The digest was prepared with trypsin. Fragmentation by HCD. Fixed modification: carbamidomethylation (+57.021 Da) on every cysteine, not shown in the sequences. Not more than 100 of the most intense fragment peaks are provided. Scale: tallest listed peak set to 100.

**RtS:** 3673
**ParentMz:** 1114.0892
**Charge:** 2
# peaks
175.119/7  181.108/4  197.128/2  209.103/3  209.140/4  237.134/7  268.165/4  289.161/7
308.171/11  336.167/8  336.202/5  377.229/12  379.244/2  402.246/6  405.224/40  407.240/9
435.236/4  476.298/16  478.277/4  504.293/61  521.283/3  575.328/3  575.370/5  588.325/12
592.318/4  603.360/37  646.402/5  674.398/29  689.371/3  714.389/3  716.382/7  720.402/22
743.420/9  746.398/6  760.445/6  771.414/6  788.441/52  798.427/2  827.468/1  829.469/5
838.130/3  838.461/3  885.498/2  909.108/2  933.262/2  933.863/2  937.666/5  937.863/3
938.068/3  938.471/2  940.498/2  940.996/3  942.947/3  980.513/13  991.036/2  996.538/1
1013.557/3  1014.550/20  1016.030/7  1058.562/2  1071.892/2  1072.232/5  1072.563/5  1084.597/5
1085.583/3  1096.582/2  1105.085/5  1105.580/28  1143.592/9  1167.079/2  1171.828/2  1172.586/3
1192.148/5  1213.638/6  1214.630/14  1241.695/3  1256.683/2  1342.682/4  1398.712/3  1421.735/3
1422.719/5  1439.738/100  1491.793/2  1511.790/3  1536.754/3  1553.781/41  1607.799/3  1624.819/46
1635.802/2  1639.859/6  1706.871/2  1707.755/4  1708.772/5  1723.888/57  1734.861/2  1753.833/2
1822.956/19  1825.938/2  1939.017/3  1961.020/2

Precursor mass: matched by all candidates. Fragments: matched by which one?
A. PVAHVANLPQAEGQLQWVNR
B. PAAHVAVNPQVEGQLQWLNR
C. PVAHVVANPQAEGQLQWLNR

C, namely PVAHVVANPQAEGQLQWLNR. Counting the matched b and y ions gives 13 for A, 15 for B and 33 for C.

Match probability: 0.99
Fragment annotation:
175.119,y1+ +R
289.161,y2+ +N
402.246,y3+ +L
588.325,y4+ +W
716.382,y5+ +Q
829.469,y6+ +L
1014.550,y8+ +GQ
1143.592,y9+ +E
1214.630,y10+ +A
1342.682,y11+ +Q
1439.738,y12+ +P
1553.781,y13+ +N
1624.819,y14+ +A
1723.888,y15+ +V
1822.956,y16+ +V
980.513,y17++ +H
1016.030,y18++ +A
197.128,b2+ +PV
268.165,b3+ +A
405.224,b4+ +H
504.293,b5+ +V
603.360,b6+ +V
674.398,b7+ +A
788.441,b8+ +N
885.498,b9+ +P
1013.557,b10+ +Q
1084.597,b11+ +A
1213.638,b12+ +E
1398.712,b14+ +GQ
1511.790,b15+ +L
1639.859,b16+ +Q
1825.938,b17+ +W
1939.017,b18+ +L
940.498,y7-NH3+
1421.735,y12-H2O+
1422.719,y12-NH3+
1536.754,y13-NH3+
1607.799,y14-NH3+
1706.871,y15-NH3+
771.414,b8-NH3+
377.229,a4+
476.298,a5+
575.370,a6+
646.402,a7+
760.445,a8+
1105.085,p-H2O++
1105.580,p-NH3++
181.108,internal AH-CO
209.103,internal AH
209.140,internal HV-CO
237.134,internal HV
308.171,internal VAH
336.202,internal HVV
407.240,internal VAHV